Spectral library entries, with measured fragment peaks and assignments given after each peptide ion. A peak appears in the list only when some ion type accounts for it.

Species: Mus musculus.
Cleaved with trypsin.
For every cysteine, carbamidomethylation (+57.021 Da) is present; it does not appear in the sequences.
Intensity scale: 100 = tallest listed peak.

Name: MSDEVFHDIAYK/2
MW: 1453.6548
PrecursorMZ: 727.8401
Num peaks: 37
104.053 54 imm M
110.072 25 imm H
120.081 25 imm F
129.102 51 y(1)-18
130.086 28 y(1)-17
136.076 100 imm Y
147.113 48 y(1)
191.085 27 a(2)
219.079 19 b(2)
292.163 8 y(2)-18
310.176 39 y(2)
316.097 10 b(3)-18
332.108 26 internal SDE
334.106 28 b(3)
344.145 9 internal DEV
366.175 8 internal HDI
381.214 23 y(3)
400.162 18 internal FHD
431.174 12 internal SDEV
435.156 11 a(4)
437.213 14 internal HDIA
463.149 30 b(4)
494.298 23 y(4)
513.246 10 internal EVFH
552.277 8 y(9)-18^2
609.323 24 y(5)
618.799 10 y(10)^2
662.315 19 y(11)^2
746.383 40 y(6)
893.451 59 y(7)
961.372 21 b(8)
992.517 20 y(8)
1074.453 13 b(9)
1121.560 8 y(9)
1145.493 24 b(10)
1236.581 15 y(10)
1323.618 15 y(11)
Probability correct: 0.90